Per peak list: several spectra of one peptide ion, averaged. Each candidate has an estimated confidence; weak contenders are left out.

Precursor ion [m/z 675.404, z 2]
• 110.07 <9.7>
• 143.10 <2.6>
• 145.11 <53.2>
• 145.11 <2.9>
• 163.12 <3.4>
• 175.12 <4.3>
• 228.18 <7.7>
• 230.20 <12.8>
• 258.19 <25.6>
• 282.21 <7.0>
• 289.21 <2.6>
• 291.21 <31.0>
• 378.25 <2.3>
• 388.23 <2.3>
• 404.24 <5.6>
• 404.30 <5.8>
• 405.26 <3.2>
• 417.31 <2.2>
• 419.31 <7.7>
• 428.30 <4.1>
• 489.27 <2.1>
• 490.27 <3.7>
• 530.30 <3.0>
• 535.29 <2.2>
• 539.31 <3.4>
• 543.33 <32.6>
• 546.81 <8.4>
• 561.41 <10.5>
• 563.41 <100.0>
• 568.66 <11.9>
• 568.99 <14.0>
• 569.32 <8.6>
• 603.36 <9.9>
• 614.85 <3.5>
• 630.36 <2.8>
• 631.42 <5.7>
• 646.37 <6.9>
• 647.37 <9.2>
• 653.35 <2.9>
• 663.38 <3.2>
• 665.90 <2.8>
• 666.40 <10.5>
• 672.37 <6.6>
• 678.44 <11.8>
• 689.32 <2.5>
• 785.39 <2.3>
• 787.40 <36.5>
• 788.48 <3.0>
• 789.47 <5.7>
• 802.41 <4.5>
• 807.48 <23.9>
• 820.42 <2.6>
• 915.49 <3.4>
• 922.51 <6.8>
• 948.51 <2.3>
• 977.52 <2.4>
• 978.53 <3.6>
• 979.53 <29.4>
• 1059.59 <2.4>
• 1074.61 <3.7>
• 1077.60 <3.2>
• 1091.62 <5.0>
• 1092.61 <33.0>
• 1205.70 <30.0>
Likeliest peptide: (itraq4)-ILGDEDK(itraq4)K(itraq4) (prob. 99%)
Calculated monoisotopic mass: 1348.7928 Da; Explained intensity: 67%; Bonds covered: 7 of 7; Residues whose order the peaks leave open: none
Interpreted peaks: 145.11 (whole tag) | 230.20 (a1) | 258.19 (b1) | 291.21 (y1) | 388.23 (internal DK(itraq4)) | 404.24 (y4^2) | 428.30 (b3) | 490.27 (y6^2) | 530.30 (b7^2) | 543.33 (b4) | 546.81 (y7^2) | 563.41 (y2) | 666.40 (precursor-18^2) | 672.37 (b5) | 678.44 (y3) | 787.40 (b6) | 789.47 (y4-18) | 807.48 (y4) | 922.51 (y5) | 979.53 (y6) | 1059.59 (b7) | 1074.61 (y7-18) | 1092.61 (y7)

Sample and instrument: This sample is of Plasmodium falciparum origin. These are HCD spectra.